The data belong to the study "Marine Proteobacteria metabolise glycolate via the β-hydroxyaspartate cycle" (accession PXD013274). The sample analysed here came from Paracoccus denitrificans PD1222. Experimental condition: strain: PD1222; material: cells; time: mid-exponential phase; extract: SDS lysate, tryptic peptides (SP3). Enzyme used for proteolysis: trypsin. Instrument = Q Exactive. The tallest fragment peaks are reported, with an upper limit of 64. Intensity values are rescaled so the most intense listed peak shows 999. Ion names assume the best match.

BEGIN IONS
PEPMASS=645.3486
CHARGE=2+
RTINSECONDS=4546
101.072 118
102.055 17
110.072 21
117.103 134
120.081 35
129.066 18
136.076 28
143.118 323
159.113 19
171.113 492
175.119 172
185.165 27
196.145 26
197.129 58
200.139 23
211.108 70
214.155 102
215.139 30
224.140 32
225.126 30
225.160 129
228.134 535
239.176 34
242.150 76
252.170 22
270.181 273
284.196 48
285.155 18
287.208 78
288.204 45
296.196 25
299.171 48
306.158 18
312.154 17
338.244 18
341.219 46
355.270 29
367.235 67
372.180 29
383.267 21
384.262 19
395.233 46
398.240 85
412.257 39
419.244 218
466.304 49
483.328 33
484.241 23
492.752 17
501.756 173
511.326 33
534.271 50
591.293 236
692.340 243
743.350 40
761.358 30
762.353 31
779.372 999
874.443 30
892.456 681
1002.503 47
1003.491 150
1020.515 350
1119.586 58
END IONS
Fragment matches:
| m/z | ion |
|---|---|
| 101.072 | Imm-Q |
| 143.118 | a2 |
| 171.113 | b2 |
| 175.119 | y1 |
| 200.139 | int. VQ-CO |
| 214.155 | int. QL-CO |
| 228.134 | int. VQ |
| 242.150 | int. QL |
| 252.170 | b3-H2O |
| 270.181 | b3 |
| 288.204 | y2 |
| 341.219 | int. LVQ |
| 398.240 | b4 |
| 419.244 | y3 |
| 483.328 | a5 |
| 501.756 | y9-H2O++ |
| 511.326 | b5 |
| 534.271 | y4 |
| 591.293 | y5 |
| 692.340 | y6 |
| 761.358 | y7-H2O |
| 779.372 | y7 |
| 874.443 | y8-H2O |
| 892.456 | y8 |
| 1002.503 | b10 |
| 1003.491 | y9-NH3 |
| 1020.515 | y9 |
| 1119.586 | y10 |
Top hit: GLVQLSTGDMLR
Probability: 99%
Molecular formula: C54H96N16O18S
Calculated monoisotopic mass: 1288.6809 Da
Precursor error: +1.3 ppm
Matched intensity: 80%
Cleavages seen: 10 of 11
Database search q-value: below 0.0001
Protein match: Adenylate kinase (adk, A1B049)
Taxon: Paracoccus denitrificans
Precursor neutral mass: 1288.683 Da
Order not shown by the fragments: G1-L2